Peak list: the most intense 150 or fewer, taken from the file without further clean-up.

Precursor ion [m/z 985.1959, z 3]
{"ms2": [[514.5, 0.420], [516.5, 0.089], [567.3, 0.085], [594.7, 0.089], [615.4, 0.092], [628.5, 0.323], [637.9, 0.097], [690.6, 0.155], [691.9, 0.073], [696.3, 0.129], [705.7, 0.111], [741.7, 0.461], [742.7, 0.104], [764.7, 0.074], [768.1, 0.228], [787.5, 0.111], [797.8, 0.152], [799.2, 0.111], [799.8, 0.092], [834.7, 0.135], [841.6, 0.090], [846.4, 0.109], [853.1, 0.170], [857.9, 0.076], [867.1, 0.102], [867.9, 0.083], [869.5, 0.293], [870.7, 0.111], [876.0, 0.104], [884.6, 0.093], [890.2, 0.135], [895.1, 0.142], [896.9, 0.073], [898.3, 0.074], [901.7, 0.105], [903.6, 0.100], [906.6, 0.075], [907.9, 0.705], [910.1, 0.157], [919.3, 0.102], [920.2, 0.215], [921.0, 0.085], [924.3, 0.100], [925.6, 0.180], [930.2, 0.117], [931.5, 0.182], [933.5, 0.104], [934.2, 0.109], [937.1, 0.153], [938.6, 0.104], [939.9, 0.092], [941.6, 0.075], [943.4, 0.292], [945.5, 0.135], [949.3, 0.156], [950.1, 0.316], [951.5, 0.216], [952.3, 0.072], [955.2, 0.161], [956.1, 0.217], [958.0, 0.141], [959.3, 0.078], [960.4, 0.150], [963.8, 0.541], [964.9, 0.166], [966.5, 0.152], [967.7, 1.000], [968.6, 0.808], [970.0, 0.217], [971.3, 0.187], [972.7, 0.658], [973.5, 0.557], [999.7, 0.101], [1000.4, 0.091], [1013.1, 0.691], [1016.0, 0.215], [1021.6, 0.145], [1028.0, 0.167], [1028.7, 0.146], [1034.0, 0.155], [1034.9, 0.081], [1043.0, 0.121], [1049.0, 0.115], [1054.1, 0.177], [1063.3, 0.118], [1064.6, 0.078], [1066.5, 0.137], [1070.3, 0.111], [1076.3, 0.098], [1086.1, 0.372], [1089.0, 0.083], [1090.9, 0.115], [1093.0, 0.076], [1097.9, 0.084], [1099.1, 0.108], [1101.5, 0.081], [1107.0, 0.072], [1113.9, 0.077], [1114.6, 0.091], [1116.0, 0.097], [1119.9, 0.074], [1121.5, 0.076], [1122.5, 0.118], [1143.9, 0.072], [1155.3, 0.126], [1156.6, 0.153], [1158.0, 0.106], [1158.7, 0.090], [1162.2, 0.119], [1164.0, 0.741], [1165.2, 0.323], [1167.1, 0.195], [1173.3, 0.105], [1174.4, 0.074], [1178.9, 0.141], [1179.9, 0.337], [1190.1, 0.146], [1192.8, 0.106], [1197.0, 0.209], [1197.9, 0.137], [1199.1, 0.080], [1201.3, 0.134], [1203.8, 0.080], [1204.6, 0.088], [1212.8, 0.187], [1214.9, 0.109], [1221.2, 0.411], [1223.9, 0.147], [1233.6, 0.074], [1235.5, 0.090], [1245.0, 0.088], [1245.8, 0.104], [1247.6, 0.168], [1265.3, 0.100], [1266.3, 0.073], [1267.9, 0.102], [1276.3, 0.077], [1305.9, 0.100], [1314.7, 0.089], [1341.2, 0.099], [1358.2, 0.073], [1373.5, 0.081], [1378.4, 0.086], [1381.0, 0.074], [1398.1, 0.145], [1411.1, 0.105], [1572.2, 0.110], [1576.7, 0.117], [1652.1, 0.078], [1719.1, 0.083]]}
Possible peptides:
1. QPLTGAVTTDLVNVEQFLASQINPELR - very likely, 90%
Modifications: none
Elemental formula: C130H213N35O43
Calculated mass: 2952.5557 Da
Precursor error: +3.5 ppm
Intensity explained: 16%
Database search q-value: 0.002
Stretches of unproven order: Q1-V14, E15-F17, S20-Q21, P24-R27
Assignments: 514.5 y4, 628.5 y5, 741.7 y6, 705.7 b14^2, 907.9 b17^2, 963.8 b18^2, 999.7 b19^2, 1107.0 b21^2, 1164.0 b22^2, 869.5 y7 or b9, 742.7 y6 M+1

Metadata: Sampled organism(s): Selaginella moellendorffii. Co-fractionation mass spectrometry of a native protein extract from the spike moss Selaginella moellendorffii to discover conserved protein complexes. One extract from green tissue was separated by size exclusion chromatography and by a triple-column ion exchange series, and each fraction was analysed by LC-MS/MS. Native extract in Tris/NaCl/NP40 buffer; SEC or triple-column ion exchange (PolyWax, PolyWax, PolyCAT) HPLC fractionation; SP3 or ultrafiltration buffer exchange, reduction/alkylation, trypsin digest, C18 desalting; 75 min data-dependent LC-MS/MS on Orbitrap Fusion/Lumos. The sample: run type: fraction series; material: green tissue; extract: native protein extract, size exclusion chromatography; fraction: SEC fraction 05. enzyme=trypsin. Instrument = Orbitrap Fusion Lumos. Low-resolution MS/MS; allow 0.5 m/z on fragment masses.